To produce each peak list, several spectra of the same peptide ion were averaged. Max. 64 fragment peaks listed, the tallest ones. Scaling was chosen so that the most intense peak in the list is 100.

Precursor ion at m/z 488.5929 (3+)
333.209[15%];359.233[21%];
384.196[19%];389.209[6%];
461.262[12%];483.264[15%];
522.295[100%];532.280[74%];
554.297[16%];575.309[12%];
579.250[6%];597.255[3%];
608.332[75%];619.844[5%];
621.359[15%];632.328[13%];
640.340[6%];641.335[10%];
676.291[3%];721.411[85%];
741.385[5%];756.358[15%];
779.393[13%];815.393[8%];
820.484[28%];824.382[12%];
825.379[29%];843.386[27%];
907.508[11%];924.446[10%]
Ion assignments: 359.233 -> y(3) +LAR, 522.295 -> y(4) +Y, 621.359 -> y(5) +V, 384.196 -> b(3) +FVH, 483.264 -> b(4) +V, 554.297 -> b(5) +A, 641.335 -> b(6) +S, 756.358 -> b(7) +D, 843.386 -> b(8) +S, 825.379 -> b(8)-H2O, 924.446 -> b(9)-H2O, 815.393 -> a(8)
First choice: FVHVASDSVYLAR - 0.99
Modifications: none
Formula: C67H102N18O19
Monoisotopic mass: 1462.7569 Da
Intensity explained: 43%
Backbone bonds with an ion: 8 of 12
Residues the ladder does not order: F1-H3, L11-R13

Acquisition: The sample was taken from Zea mays. How were the ions fragmented? By CID.